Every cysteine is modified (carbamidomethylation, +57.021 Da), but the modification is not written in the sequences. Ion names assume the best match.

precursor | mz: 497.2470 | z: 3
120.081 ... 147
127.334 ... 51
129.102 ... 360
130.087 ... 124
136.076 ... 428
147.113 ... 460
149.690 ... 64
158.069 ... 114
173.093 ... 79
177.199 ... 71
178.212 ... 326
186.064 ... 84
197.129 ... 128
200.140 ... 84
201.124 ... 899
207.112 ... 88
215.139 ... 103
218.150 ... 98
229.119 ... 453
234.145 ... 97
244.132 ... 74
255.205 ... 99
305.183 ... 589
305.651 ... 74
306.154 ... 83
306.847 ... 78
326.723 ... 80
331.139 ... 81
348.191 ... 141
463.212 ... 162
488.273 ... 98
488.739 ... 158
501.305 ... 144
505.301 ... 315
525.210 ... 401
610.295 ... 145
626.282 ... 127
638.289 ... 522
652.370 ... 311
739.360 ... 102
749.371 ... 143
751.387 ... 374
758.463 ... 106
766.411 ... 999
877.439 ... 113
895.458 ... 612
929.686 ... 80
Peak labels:
y1 +K: 147.113
y3 +SN: 348.191
y4 +D: 463.212
y5 +Y: 626.282
y6 +L: 739.360
b5: 525.210
b6 +I: 638.289
b7 +I: 751.387
y1-H2O: 129.102
y1-NH3: 130.087
y2-NH3: 244.132
a6: 610.295
imm. Y: 136.076
Top hit: TGDHNIILYDSNK, high, 99%
Elemental formula: C64H100N18O23; Calculated mass: 1488.7209 Da; Mass error: -1.1 ppm; Backbone bonds with an ion: 7 of 12; Source protein: FK506-binding protein 5-like (LOC113492617, A0A7E5VCI8); Residues the ladder does not order: T1-N5, S11-N12

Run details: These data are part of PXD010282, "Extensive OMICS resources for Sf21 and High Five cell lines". Species listed for the study: Spodoptera frugiperda and Trichoplusia ni. Conditions of this sample: strain: High Five; material: cells; extract: tryptic peptides, high pH reversed-phase prefractionated; method: MaxQuant Andromeda peak list, HCD FTMS. The enzyme used for digestion was trypsin. Multiply charged fragments may be listed at their singly charged m/z, since the data were charge-deconvoluted.